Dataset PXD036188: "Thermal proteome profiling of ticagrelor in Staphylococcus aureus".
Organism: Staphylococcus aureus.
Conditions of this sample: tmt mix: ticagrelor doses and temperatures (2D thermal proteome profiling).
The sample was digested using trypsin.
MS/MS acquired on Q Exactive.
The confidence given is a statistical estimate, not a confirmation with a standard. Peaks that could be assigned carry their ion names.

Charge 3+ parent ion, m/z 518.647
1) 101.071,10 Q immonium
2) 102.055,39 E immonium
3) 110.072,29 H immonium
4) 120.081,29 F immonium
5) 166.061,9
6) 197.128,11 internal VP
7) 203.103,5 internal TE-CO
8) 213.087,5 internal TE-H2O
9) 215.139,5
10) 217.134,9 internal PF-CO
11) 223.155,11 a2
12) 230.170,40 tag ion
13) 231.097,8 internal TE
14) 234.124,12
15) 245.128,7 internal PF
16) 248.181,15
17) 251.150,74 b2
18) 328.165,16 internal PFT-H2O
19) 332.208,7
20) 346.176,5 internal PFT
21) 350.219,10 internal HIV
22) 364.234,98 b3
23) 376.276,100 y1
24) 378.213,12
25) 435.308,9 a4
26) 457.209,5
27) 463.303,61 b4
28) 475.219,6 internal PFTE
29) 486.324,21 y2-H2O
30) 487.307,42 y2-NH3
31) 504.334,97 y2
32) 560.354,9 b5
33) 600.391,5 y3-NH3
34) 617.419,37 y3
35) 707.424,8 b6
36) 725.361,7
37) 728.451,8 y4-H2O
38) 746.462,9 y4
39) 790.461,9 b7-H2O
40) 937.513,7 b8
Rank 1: LHIVPFTELQK[TMT6plex], 0.99
Molecular formula: C71[13C]4H121N16[15N]O18
Calculated mass: 1552.9180 Da
Matched intensity: 92%
Bond coverage: 9 of 10
Protein match: Probable tRNA sulfurtransferase (thiI, Q931P5)
Neutral mass: 1552.919 Da